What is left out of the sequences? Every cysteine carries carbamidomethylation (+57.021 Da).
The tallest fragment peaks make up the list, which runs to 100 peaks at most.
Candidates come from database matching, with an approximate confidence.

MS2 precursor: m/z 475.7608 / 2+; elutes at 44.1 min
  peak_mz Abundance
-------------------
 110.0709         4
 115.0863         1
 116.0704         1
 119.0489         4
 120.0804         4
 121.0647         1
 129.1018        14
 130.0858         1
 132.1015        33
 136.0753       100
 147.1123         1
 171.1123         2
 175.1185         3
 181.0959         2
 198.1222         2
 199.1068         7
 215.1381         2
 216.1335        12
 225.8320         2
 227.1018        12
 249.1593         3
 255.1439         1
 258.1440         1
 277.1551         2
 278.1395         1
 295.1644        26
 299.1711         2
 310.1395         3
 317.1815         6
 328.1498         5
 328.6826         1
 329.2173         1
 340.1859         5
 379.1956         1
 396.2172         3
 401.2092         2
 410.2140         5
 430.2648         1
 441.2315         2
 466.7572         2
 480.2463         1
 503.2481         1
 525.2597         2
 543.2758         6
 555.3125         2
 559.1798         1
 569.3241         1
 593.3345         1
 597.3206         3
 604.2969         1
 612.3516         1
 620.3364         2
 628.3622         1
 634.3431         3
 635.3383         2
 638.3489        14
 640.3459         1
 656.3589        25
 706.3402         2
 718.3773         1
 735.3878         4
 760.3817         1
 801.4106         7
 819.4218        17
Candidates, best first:
- SKTPEIYL | 95%
PTMs: none | Formula: C44H71N9O14 | Monoisotopic mass: 949.5120 Da | Precursor error: -5.3 ppm | Matched intensity: 80% | Bonds covered: 5 of 7 | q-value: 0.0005 | Measured neutral mass: 949.507 Da | Stretches of unproven order: S1-K2, P4-E5
Ions assigned: 132.1015 = y1, 136.0753 = imm Y, 198.1222 = b2-H2O, 199.1068 = b2-NH3, 216.1335 = b2, 227.1018 = int(PE), 277.1551 = y2-H2O, 295.1644 = y2, 299.1711 = b3-H2O, 310.1395 = int(TPE-H2O), 317.1815 = b3, 328.1498 = int(TPE), 328.6826 = b6++, 340.1859 = int(PEI), 401.2092 = b7-H2O++, 410.2140 = b7++, 441.2315 = int(TPEI), 466.7572 = precursor-H2O++, 503.2481 = int(PEIY), 525.2597 = b5-H2O, 543.2758 = b5, 628.3622 = a6, 634.3431 = y5, 638.3489 = b6-H2O, 656.3589 = b6, 735.3878 = y6, 801.4106 = b7-H2O, 819.4218 = b7

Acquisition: Sampled organism(s): Homo sapiens. The sample: strain: Expi293F; material: purified recombinant PBAF complex bound to acetylated nucleosome; treatment: DSS cross-linking with ADP-BeF3. The protease used was trypsin. Spectra from Q Exactive, fragmentation method HCD.